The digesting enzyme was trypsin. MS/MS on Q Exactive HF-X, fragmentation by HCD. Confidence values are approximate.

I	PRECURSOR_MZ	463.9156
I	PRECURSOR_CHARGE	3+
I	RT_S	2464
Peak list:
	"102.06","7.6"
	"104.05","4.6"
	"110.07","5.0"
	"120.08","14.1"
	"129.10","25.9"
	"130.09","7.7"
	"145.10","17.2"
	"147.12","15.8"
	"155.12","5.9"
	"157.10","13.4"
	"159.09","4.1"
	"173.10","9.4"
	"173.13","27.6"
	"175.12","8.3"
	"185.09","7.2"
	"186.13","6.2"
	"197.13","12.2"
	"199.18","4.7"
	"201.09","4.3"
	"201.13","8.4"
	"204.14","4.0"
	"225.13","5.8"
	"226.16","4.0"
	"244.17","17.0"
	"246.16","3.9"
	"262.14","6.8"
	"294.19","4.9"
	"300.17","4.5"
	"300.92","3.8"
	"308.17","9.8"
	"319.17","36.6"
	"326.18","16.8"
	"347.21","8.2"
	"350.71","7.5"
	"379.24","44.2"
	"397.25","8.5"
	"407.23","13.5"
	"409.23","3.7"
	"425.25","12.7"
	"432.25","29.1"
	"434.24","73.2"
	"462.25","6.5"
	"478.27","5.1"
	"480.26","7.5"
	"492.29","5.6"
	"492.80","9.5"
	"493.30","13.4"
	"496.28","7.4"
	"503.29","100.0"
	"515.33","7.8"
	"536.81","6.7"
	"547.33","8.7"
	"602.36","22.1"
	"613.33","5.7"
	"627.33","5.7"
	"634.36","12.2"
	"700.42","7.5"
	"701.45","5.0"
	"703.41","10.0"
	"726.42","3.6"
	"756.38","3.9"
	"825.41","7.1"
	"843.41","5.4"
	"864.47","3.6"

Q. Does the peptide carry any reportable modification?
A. No, there is none to report.

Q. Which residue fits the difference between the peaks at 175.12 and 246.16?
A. A residue mass of 71.04, that of alanine (A), matches the observed gap of 71.04.

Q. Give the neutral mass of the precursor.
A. In daltons, 1388.725, from (m/z − 1.00728) × 3.

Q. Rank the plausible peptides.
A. GLHTAFESISTAR - very strong, 99%

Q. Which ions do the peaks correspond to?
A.
m/z 102.06: imm(E)
m/z 110.07: imm(H)
m/z 120.08: imm(F)
m/z 175.12: y1
m/z 246.16: y2
m/z 347.21: y3
m/z 409.23: b4
m/z 434.24: y4
m/z 462.25: b5-H2O
m/z 480.26: b5
m/z 547.33: y5
m/z 627.33: b6
m/z 634.36: y6
m/z 756.38: b7
m/z 825.41: b8-H2O
m/z 843.41: b8